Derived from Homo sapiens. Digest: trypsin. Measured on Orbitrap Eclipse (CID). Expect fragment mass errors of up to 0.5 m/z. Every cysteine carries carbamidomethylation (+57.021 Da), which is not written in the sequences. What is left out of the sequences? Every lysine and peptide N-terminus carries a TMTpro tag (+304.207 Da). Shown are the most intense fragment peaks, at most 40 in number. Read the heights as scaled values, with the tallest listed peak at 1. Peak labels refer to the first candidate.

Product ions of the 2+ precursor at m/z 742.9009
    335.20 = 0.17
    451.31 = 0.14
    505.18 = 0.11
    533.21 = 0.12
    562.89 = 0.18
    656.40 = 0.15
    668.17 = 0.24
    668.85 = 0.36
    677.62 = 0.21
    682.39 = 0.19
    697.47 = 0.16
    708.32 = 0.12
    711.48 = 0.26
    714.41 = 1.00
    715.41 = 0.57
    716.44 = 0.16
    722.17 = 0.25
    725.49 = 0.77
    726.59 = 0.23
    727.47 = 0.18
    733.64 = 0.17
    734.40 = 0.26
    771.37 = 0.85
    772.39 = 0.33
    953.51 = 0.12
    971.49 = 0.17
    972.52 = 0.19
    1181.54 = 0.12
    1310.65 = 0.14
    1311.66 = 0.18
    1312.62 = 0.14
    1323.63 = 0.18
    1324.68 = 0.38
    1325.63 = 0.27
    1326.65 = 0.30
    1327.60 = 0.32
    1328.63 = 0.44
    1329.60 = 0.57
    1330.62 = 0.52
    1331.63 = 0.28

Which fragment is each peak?
714.41 is y6 | 656.40 is b3 +STY | 771.37 is b4 +D | 971.49 is b6 +LS | 1181.54 is b8 +PI | 1310.65 is b9 +E | 697.47 is y6-NH3 | 953.51 is b6-H2O | 715.41 is y6 isotope | 772.39 is b4 isotope

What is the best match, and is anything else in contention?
{"STYDLSPIER": "very high"}

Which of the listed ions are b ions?
b3, b4, b6, b8 and b9.

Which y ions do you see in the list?
y6.

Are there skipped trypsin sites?
No missed sites.